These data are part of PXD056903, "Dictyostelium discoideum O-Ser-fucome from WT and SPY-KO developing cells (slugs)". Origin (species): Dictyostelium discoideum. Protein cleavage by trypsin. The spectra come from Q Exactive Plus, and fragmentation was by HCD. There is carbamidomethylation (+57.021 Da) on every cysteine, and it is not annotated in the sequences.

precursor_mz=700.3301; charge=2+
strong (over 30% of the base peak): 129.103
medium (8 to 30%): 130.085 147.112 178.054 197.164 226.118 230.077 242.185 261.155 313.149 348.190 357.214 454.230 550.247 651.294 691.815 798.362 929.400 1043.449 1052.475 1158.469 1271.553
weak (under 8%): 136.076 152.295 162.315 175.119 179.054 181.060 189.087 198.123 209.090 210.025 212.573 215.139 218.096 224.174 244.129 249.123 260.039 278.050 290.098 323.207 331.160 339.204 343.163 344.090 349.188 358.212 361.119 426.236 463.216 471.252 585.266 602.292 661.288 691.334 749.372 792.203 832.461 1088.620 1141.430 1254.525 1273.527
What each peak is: {"y1-H2O": 129.103, "y3": 348.190, "y10": 1158.469, "b3": 357.214, "y7": 798.362, "y2": 261.155, "b9": 1052.475, "int DN": 230.077, "y6": 651.294, "y1": 147.112, "y5": 550.247, "y1-NH3": 130.085, "p-NH3^2": 691.815, "y11": 1271.553, "y9": 1043.449, "b4-NH3": 454.230, "b2": 242.185, "y8": 929.400, "b5-NH3": 585.266, "int LDN": 343.163, "b3-H2O": 339.204, "b6": 749.372, "y3-NH3": 331.160, "int DNM": 361.119, "y4": 463.216, "y10-NH3": 1141.430, "y2-NH3": 244.129, "b2-H2O": 224.174, "int FT": 249.123, "p-H2O^2": 691.334, "y11-NH3": 1254.525, "b4": 471.252, "int SDS": 290.098, "b5": 602.292, "int TS": 189.087}
ID: KLDNMFTSDSNK
Confidence: almost certain, 99%
Mods: none
Elemental formula: C58H94N16O22S
Theoretical neutral mass: 1398.6449 Da
Intensity explained: 74%
Backbone bonds with an ion: 11 of 11
From protein: Nuclear pore complex protein DDB_G0274915 (DDB_G0274915, Q555D2)
Residues: 612-623
Measured neutral mass: 1398.646 Da